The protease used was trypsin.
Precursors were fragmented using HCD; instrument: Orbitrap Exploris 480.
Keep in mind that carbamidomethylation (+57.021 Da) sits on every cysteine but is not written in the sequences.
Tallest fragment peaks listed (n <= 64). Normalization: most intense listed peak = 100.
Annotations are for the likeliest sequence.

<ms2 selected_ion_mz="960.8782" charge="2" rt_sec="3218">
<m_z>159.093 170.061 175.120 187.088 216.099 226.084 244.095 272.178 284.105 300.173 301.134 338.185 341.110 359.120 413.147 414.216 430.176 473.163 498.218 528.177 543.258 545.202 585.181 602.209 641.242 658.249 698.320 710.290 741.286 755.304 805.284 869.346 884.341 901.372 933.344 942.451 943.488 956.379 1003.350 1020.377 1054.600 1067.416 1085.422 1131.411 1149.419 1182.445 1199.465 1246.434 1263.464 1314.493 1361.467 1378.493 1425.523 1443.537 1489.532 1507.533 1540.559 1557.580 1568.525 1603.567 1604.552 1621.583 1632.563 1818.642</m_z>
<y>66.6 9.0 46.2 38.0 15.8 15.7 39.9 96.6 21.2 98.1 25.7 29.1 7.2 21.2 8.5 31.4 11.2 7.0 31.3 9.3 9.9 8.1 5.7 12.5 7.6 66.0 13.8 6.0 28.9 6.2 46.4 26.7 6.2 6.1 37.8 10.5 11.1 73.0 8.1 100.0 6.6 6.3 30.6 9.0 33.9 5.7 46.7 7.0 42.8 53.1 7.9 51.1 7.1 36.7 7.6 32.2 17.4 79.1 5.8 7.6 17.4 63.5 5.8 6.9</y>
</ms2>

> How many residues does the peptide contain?
The peptide has 14 residues.

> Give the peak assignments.
y1 +R at 175.120; y2 +Y at 338.185; y3 +C at 498.218; y4 +C at 658.249; y5 +M(ox) at 805.284; y6 +Q at 933.344; y7 +S at 1020.377; y8 +E at 1149.419; y9 +N at 1263.464; y10 +D at 1378.493; y11 +E at 1507.533; y12 +N at 1621.583; b2 +LW at 300.173; b3 +N at 414.216; b4 +E at 543.258; b7 +DNE at 901.372; y5-CH4SO at 741.286; y6-CH4SO at 869.346; y7-CH4SO at 956.379; y7-NH3 at 1003.350; y8-CH4SO at 1085.422; y8-H2O at 1131.411; y9-CH4SO at 1199.465; y9-NH3 at 1246.434; y10-CH4SO at 1314.493; y10-NH3 at 1361.467; y11-CH4SO at 1443.537; y11-H2O at 1489.532; y12-CH4SO at 1557.580; y12-H2O at 1603.567; y12-NH3 at 1604.552; b6-NH3 at 755.304; b7-NH3 at 884.341; a2 at 272.178; int. SQ at 216.099; int. NE-H2O at 226.084; int. NE at 244.095; int. WN at 301.134; int. NED-H2O at 341.110; int. NED at 359.120; int. WNE at 430.176; int. NEDN at 473.163; int. WNED at 545.202; immonium W at 159.093

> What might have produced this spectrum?
LWNEDNESQM(ox)CCYR
Conf.: confident, 99%
Other possibilities: none found

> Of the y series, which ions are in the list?
y1, y2, y3, y4, y5, y6, y7, y8, y9, y10, y11 and y12.

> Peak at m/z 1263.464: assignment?
It is y9 at m/z 1263.464: the last 9 residues (NESQMCCYR), charge 1+.

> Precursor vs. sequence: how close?
The mass error is +9.5 ppm, as the calculated m/z is 960.8691.